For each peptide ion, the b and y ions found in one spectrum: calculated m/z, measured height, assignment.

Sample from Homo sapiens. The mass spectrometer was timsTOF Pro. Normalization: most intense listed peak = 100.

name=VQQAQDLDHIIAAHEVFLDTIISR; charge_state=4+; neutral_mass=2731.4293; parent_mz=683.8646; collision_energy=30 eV
m/z | RelativeIntensity | Annotation
262.151 | 43 | y2
356.193 | 95 | b3
375.235 | 47 | y3
427.230 | 67 | b4
518.246 | 100 | b9^2+
589.367 | 30 | y5
665.362 | 47 | y11^2+
704.394 | 48 | y6
770.897 | 44 | b14^2+
792.941 | 57 | y14^2+
817.478 | 48 | y7
835.418 | 64 | b15^2+
884.952 | 57 | b16^2+
958.487 | 48 | b17^2+
964.546 | 36 | y8
975.526 | 57 | y17^2+
1032.068 | 35 | y18^2+
1063.615 | 41 | y9
1089.581 | 55 | y19^2+
1153.611 | 67 | y20^2+

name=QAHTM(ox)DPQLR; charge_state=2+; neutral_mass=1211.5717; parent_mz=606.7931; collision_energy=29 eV
m/z | RelativeIntensity | Annotation
337.162 | 66 | b3
438.210 | 50 | b4
513.314 | 63 | y4
628.341 | 38 | y5
700.272 | 100 | b6
775.377 | 93 | y6
876.424 | 46 | y7
1013.483 | 61 | y8

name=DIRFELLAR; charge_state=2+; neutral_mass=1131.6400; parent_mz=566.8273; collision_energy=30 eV
m/z | RelativeIntensity | Annotation
359.240 | 63 | y3
385.219 | 72 | b3
472.324 | 100 | y4
532.288 | 26 | b4
601.367 | 34 | y5
661.330 | 76 | b5
748.435 | 54 | y6
774.414 | 30 | b6
887.499 | 53 | b7
958.536 | 53 | b8

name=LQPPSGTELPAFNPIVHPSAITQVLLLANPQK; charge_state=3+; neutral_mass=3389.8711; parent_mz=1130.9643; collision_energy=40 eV
m/z | RelativeIntensity | Annotation
242.150 | 85 | b2
372.224 | 21 | y3
436.255 | 28 | b4
796.972 | 74 | y15^2+
923.483 | 100 | b9
1224.731 | 95 | y11

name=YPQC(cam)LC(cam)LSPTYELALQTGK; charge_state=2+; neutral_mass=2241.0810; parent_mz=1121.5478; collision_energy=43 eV
m/z | RelativeIntensity | Annotation
305.182 | 89 | y3
389.182 | 84 | b3
433.241 | 96 | y4
546.325 | 91 | y5
549.213 | 54 | b4
662.297 | 46 | b5
730.446 | 100 | y7
822.327 | 57 | b6
1022.443 | 62 | b8
1022.552 | 68 | y9

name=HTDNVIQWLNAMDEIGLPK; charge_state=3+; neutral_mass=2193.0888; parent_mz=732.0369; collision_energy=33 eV
m/z | RelativeIntensity | Annotation
244.166 | 73 | y2
386.216 | 48 | y7^2+
404.701 | 89 | b7^2+
414.271 | 56 | y4
468.184 | 46 | b4
487.255 | 54 | y9^2+
497.741 | 41 | b8^2+
527.355 | 22 | y5
544.276 | 45 | y10^2+
554.283 | 51 | b9^2+
567.252 | 49 | b5
646.823 | 13 | b11^2+
656.398 | 26 | y6
680.336 | 56 | b6
693.858 | 86 | y12^2+
771.425 | 52 | y7
808.395 | 100 | b7
902.465 | 27 | y8
973.502 | 18 | y9
978.498 | 36 | y17^2+
994.474 | 34 | b8
1087.545 | 34 | y10
1107.558 | 21 | b9
1200.629 | 24 | y11
1292.638 | 18 | b11

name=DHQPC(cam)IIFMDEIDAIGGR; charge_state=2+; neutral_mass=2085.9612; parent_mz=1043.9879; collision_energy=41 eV
m/z | RelativeIntensity | Annotation
253.093 | 76 | b2
289.162 | 44 | y3
381.152 | 100 | b3
473.283 | 41 | y5
588.310 | 33 | y6
638.235 | 35 | b5
751.319 | 26 | b6
830.437 | 11 | y8
945.464 | 61 | y9
1011.472 | 26 | b8
1336.657 | 42 | y12

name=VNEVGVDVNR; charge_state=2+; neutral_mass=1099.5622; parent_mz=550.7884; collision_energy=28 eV
m/z | RelativeIntensity | Annotation
214.119 | 83 | b2
343.161 | 45 | b3
388.230 | 64 | y3
503.257 | 49 | y4
602.326 | 24 | y5
659.347 | 100 | y6
713.346 | 11 | b7
758.416 | 58 | y7
887.458 | 40 | y8
926.458 | 37 | b9
1001.501 | 64 | y9

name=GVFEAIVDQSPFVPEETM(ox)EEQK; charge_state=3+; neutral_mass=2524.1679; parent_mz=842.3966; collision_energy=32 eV
m/z | RelativeIntensity | Annotation
304.166 | 69 | b3
504.245 | 51 | b5
520.216 | 89 | y8^2+
533.257 | 90 | y4
568.742 | 54 | y9^2+
617.329 | 100 | b6
618.277 | 97 | y10^2+
716.398 | 82 | b7
740.337 | 48 | y12^2+
783.853 | 89 | y13^2+
847.883 | 30 | y14^2+
905.396 | 14 | y15^2+
910.382 | 36 | y7
954.930 | 73 | y16^2+
959.483 | 7 | b9
1011.472 | 37 | y17^2+
1039.425 | 50 | y8
1046.515 | 18 | b10
1136.478 | 63 | y9
1235.546 | 55 | y10
1290.636 | 42 | b12
1389.705 | 38 | b13
1479.667 | 32 | y12